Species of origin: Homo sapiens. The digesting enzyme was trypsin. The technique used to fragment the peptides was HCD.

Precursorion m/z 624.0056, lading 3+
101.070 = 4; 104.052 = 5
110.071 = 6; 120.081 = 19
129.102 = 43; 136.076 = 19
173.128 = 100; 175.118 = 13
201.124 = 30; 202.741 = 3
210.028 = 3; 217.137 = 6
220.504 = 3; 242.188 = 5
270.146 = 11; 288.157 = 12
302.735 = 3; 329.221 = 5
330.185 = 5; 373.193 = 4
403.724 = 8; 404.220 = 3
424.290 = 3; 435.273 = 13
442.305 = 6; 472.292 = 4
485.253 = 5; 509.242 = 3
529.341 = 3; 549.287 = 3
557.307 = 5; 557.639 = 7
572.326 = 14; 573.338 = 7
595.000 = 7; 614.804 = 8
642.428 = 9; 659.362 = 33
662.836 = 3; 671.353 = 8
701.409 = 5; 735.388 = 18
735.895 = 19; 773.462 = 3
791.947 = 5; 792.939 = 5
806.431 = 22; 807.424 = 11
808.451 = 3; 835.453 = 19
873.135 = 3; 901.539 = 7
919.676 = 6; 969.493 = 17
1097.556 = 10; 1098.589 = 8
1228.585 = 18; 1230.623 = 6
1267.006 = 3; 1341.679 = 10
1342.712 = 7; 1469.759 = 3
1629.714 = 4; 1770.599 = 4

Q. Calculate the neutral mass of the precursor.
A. Subtract 1.00728 from the m/z and multiply the result by 3: 1868.995 Da.

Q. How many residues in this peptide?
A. It has 15 residues.

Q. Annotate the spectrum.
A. 175.118: y1; 435.273: y3; 572.326: y4; 659.362: y5; 330.185: y5++; 806.431: y6; 403.724: y6++; 969.493: y7; 485.253: y7++; 1097.556: y8; 549.287: y8++; 1228.585: y9; 614.804: y9++; 1341.679: y10; 671.353: y10++; 1469.759: y11; 735.388: y11++; 791.947: y12++; 835.453: y13++; 557.307: y13+++; 595.000: y14+++; 201.124: b2; 288.157: b3; 529.341: b5; 642.428: b6; 773.462: b7; 662.836: y10-NH3++; 270.146: b3-H2O; 173.128: a2; 242.188: internal-LK; 329.221: internal-SLK; 373.193: internal-IMQ; 442.305: internal-LSLK; 101.070: Imm-Q; 104.052: Imm-M; 110.071: Imm-H; 120.081: Imm-F; 136.076: Imm-Y; 557.639: y13+++ isotope; 735.895: y11++ isotope

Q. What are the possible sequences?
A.
1) SLSLKIMQYFSHFIR | very strong